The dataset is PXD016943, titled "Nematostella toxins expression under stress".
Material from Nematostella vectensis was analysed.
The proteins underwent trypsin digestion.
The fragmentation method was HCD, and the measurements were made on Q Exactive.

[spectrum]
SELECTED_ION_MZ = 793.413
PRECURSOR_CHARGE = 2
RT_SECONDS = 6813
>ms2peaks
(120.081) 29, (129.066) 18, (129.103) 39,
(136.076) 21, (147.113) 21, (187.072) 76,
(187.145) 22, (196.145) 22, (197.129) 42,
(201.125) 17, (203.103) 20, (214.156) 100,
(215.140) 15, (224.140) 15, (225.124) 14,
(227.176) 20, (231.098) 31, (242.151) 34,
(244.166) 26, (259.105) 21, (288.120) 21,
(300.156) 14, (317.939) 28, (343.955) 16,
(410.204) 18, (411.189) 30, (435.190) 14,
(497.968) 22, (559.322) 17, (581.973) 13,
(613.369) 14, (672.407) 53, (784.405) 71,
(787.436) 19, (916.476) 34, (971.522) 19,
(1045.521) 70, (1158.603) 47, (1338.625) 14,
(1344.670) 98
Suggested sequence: QIGEIEEDLRDGVL
P(correct): 99%
Mods: none; Share of listed intensity explained: 59%; Backbone bonds with an ion: 7 of 13; Protein's organism: Nematostella vectensis; Observed mass: 1584.811 Da; Residues whose order the peaks leave open: Q1-I2, G3-E4, R10-L14
Fragment assignments: 187.07 int. GE | 214.16 a2 | 224.14 b2-18 | 225.12 b2-17 | 242.15 b2 | 300.16 int. IGE | 410.20 b4-18 | 411.19 b4-17 | 559.32 y5 | 672.41 y6 | 784.41 precursor-18^2+ | 787.44 y7 | 916.48 y8 | 1045.52 y9 | 1158.60 y10 | 1338.63 b12-17 | 1344.67 y12